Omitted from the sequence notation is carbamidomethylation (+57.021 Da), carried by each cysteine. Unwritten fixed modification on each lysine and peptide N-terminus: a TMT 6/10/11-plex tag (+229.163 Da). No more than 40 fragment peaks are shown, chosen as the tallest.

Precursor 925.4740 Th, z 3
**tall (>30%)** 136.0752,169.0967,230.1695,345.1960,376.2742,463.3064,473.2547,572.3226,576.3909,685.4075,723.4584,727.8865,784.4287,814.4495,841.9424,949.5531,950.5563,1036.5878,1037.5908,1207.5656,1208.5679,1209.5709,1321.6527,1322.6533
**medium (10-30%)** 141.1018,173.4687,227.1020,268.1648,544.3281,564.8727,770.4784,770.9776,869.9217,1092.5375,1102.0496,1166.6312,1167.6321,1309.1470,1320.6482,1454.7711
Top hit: DQVIEYDDLPAVESPEFLSK, carrying a sodium ion in place of a proton (+21.982 Da) at an undetermined site (prob. 90%)
From protein: UTP--glucose-1-phosphate uridylyltransferase (CTHT_0053750, G0SBJ0)
Residues: 184-203
Protein's organism: Chaetomium thermophilum
Neutral mass: 2773.400 Da
Marked peaks: 136.08: immonium Y, 141.10: internal PA-CO, 169.10: internal PA, 227.10: internal PE, 230.17: cleaved tag, 268.16: internal PAV, 345.20: b1, 376.27: y1, 463.31: y2, 473.25: b2, 544.33: a3, 572.32: b3, 576.39: y3, 685.41: b4, 723.46: y4, 727.89: y11²⁺, 784.43: y12²⁺, 814.45: b5, 841.94: y13²⁺, 949.55: y6, 950.56: y6 isotope, 1036.59: y7, 1037.59: y7 isotope, 1092.54: b7, 1102.05: y17²⁺, 1207.57: b8, 1208.57: b8 isotope, 1209.57: b8 2nd isotope, 1320.65: b9, 1454.77: y11

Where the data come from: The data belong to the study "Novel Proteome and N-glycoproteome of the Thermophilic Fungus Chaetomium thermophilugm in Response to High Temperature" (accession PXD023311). Sample: Thermochaetoides thermophila. Sample conditions: strain: CGMCC 3.17990; material: mycelium; medium: CCM medium; time: 3 days growth; temperature: 30, 50 and 55 °C mixed in one TMT set; fraction: 8. Enzyme: trypsin. Spectra from Q Exactive Plus, fragmentation method HCD.